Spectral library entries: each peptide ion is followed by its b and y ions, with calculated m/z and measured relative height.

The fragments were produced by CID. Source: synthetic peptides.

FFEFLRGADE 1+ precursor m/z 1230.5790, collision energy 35
660.331 3 y6
684.339 1 b5
807.400 9 y7
840.440 9 b6
897.462 1 b7
936.442 1 y8
968.499 3 b8
1083.510 100 y9

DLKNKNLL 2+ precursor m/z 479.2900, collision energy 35
229.118 8 b2
245.186 4 y2
357.213 4 b3
365.235 33 y6 2+
413.743 23 b7 2+
421.777 100 y7 2+
471.256 11 b4
487.324 2 y4
599.351 10 b5
601.367 20 y5
713.394 5 b6
729.462 14 y6
826.478 2 b7

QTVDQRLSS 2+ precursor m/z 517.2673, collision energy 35
193.082 19 y2
230.114 12 b2
306.166 4 y3
329.182 8 b3
402.714 12 y7 2+
421.230 8 b7 2+
444.209 19 b4
462.267 27 y4
464.746 100 b8 2+
590.326 31 y5
705.353 38 y6
804.421 35 y7
841.453 4 b7
905.469 23 y8

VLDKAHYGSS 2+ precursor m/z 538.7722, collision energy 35
193.082 6 y2
213.160 29 b2
250.103 3 y3
328.187 13 b3
332.692 2 b6 2+
375.182 7 y7 2+
413.167 37 y4
414.224 13 b7 2+
432.696 30 y8 2+
442.735 15 b8 2+
456.282 13 b4
486.251 53 b9 2+
489.238 56 y9 2+
527.319 16 b5
550.226 16 y5
621.263 19 y6
664.378 77 b6
749.358 21 y7
827.441 20 b7
864.385 100 y8
884.462 10 b8
971.495 1 b9
977.469 6 y9

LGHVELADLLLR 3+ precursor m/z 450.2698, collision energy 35
175.119 6 y1
201.147 10 y3 2+
257.689 12 y4 2+
268.645 2 b5 2+
288.203 66 y2
315.203 15 y5 2+
325.187 6 b6 2+
350.721 8 y6 2+
360.706 45 b7 2+
401.287 100 y3
407.240 3 b4
418.219 60 b8 2+
474.761 76 b9 2+
514.371 29 y4
531.303 38 b10 2+
536.283 10 b5
587.845 5 b11 2+
618.359 2 y11 2+
629.398 56 y5
649.367 14 b6
700.435 7 y6
720.404 21 b7
835.431 26 b8
948.515 9 b9

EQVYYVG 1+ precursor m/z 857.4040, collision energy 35
357.177 2 b3
501.234 4 y4
520.240 7 b4
600.303 3 y5
683.304 40 b5
782.372 100 b6